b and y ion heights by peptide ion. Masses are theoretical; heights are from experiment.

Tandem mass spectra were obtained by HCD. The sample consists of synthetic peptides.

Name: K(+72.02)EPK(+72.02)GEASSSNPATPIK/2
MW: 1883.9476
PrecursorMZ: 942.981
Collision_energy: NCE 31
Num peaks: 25
147.113 12 y1
260.197 1 y2
330.166 12 b2
357.250 40 y3
414.235 1 y8^2+
427.219 3 b3
458.297 7 y4
601.307 3 y12^2+
626.387 14 y6
627.335 3 b4
684.356 3 b5
729.875 2 y14^2+
740.430 3 y7
778.402 100 y15^2+
813.386 1 b15^2+
813.399 1 b6
884.436 2 b7
1001.526 6 y10
1058.500 1 b9
1072.563 8 y11
1145.532 1 b10
1201.606 2 y12
1258.627 30 y13
1458.743 1 y14
1555.796 10 y15

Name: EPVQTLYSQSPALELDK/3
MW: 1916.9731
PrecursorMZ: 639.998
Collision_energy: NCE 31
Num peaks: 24
147.113 10 y1
227.103 1 b2
262.140 13 y2
309.179 3 y5^2+
326.171 3 b3
375.224 18 y3
393.224 55 y7^2+
436.740 6 y8^2+
454.230 4 b4
504.266 14 y4
544.285 3 y10^2+
555.277 7 b5
617.350 19 y5
668.361 30 b6
688.388 18 y6
785.440 100 y7
831.425 15 b7
872.472 40 y8
918.457 4 b8
1000.531 5 y9
1046.515 2 b9
1087.563 7 y10
1133.547 2 b10
1250.626 1 y11

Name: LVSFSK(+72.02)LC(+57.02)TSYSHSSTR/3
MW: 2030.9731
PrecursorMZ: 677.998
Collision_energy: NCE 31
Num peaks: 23
175.119 78 y1
213.160 100 b2
294.148 11 y5^2+
300.192 39 b3
337.664 7 y6^2+
363.199 20 y3
419.196 8 y7^2+
450.231 32 y4
587.290 50 y5
598.305 1 b10^2+
649.793 4 y11^2+
674.322 43 y6
723.353 29 b12^2+
749.851 1 y12^2+
793.367 2 y13^2+
837.385 30 y7
866.902 14 y14^2+
910.418 2 y15^2+
924.417 37 y8
1007.523 1 b8
1025.465 52 y9
1108.571 1 b9
1445.698 1 b12

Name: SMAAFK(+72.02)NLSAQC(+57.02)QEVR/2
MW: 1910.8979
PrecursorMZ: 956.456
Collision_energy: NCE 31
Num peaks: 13
175.119 95 y1
219.080 60 b2
274.187 25 y2
290.117 100 b3
361.154 63 b4
403.230 22 y3
508.222 8 b5
531.289 11 y4
708.339 16 b6
755.345 6 b13^2+
822.381 5 b7
935.466 12 b8
1093.535 6 b10

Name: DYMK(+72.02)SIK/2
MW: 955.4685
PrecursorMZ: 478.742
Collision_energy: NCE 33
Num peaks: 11
147.113 24 y1
260.197 12 y2
279.098 19 b2
339.696 4 y5^2+
347.229 29 y3
410.138 1 b3
421.228 2 y6^2+
547.345 54 y4
610.254 1 b4
678.385 100 y5
841.449 3 y6

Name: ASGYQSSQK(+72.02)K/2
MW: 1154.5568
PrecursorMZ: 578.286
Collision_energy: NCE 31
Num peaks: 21
147.113 41 y1
159.076 24 b2
216.098 21 b3
347.229 32 y2
379.161 11 b4
389.209 9 y6^2+
470.740 9 y7^2+
475.287 7 y3
499.251 3 y8^2+
507.220 4 b5
542.767 10 y9^2+
562.320 25 y4
594.252 2 b6
649.352 100 y5
681.284 1 b7
777.410 46 y6
809.342 3 b8
940.473 11 y7
997.495 25 y8
1009.458 1 b9
1084.527 4 y9

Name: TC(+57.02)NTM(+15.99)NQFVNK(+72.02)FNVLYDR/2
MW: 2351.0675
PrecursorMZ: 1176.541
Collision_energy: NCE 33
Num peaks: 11
175.119 100 y1
290.146 28 y2
453.209 38 y3
566.293 68 y4
665.362 18 y5
779.405 34 y6
926.473 32 y7
1240.632 47 y9
1339.700 27 y10
1486.769 20 y11
1614.828 18 y12

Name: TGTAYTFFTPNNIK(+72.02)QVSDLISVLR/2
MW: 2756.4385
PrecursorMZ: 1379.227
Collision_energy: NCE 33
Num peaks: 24
159.076 6 b2
175.119 27 y1
260.124 12 b3
288.203 13 y2
331.161 9 b4
387.271 6 y3
474.303 28 y4
494.225 8 b5
587.388 12 y5
595.272 3 b6
700.472 55 y6
742.341 5 b7
815.499 9 y7
884.502 4 y15^2+
902.531 36 y8
935.026 3 y16^2+
1001.599 25 y9
1129.658 23 y10
1329.774 38 y11
1442.858 15 y12
1556.901 11 y13
1670.944 7 y14
1767.996 100 y15
1869.044 23 y16

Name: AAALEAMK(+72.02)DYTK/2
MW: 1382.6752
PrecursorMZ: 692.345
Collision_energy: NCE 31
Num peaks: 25
143.081 66 b2
147.113 12 y1
214.119 100 b3
248.160 12 y2
327.203 11 b4
411.224 21 y3
429.207 1 y6^2+
456.245 6 b5
464.726 1 y7^2+
487.237 1 b9^2+
526.251 24 y4
527.282 11 b6
568.768 1 b10^2+
585.789 1 y9^2+
656.826 1 y11^2+
658.323 1 b7
726.367 30 y5
857.407 33 y6
928.444 65 y7
973.466 1 b9
1057.487 61 y8
1136.529 1 b10
1170.571 17 y9
1241.608 9 y10
1312.645 1 y11

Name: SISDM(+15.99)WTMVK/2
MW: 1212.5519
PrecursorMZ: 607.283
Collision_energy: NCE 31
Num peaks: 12
147.113 75 y1
201.123 100 b2
246.181 25 y2
288.155 15 b3
377.222 46 y3
403.182 10 b4
463.709 5 y7^2+
478.269 38 y4
664.349 18 y5
811.384 3 y6
926.411 14 y7
1013.443 87 y8

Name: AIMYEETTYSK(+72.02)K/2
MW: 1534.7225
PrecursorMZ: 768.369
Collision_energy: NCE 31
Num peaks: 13
147.113 37 y1
185.128 100 b2
316.169 31 b3
347.229 16 y2
434.261 36 y3
597.324 19 y4
698.372 21 y5
737.317 1 b6
799.420 23 y6
928.462 41 y7
1057.505 49 y8
1220.568 43 y9
1351.609 16 y10

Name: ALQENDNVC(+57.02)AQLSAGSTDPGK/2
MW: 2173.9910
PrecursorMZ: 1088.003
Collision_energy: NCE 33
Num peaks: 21
147.113 6 y1
185.128 8 b2
204.134 10 y2
301.187 100 y3
313.187 11 b3
416.214 9 y4
442.230 5 b4
517.262 8 y5
604.294 9 y6
661.315 26 y7
671.299 5 b6
732.352 9 y8
819.384 29 y9
867.392 6 y17^2+
884.411 8 b8
932.468 18 y10
1060.527 8 y11
1131.564 8 y12
1291.595 30 y13
1390.663 5 y14
1504.706 5 y15